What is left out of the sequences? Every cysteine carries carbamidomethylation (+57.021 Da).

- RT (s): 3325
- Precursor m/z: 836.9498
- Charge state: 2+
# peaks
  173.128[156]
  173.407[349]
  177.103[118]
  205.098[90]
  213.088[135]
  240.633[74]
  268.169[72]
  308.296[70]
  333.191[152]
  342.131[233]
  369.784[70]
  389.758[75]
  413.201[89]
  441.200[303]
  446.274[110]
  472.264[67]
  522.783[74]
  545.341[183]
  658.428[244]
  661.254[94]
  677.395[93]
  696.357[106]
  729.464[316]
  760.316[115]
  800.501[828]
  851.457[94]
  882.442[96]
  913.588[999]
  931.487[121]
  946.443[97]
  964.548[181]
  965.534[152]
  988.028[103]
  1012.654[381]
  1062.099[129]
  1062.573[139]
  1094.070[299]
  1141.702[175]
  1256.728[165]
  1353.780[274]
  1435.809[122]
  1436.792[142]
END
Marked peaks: 333.191 is y3+, 446.274 is y4+, 545.341 is y5+, 658.428 is y6+, 729.464 is y7+, 800.501 is y8+, 913.588 is y9+, 1012.654 is y10+, 1141.702 is y11+, 1256.728 is y12+, 1353.780 is y13+, 677.395 is y13++, 205.098 is b2+, 661.254 is b6+, 760.316 is b7+, 177.103 is a2+, 213.088 is internal-DP, 342.131 is internal-PDE, 441.200 is internal-PDEV
Possible peptides: {"GFDPDEVIAAIVLGTR": "confident, 99%"}
Modified residues: none
Intensity explained: 64%
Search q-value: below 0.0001
Protein: Glutamine-dependent NAD(+) synthetase (nadE, A0A0D8FV23)
Residues: 298-313
Species: Ferrimicrobium acidiphilum

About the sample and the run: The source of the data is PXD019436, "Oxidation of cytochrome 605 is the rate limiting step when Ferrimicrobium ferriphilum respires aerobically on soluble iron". The sample material stems from Ferrimicrobium acidiphilum DSM 19497. Recorded for this sample: strain: DSM 19497; material: cells. Protease: trypsin. Spectra were recorded on Orbitrap Fusion using HCD fragmentation.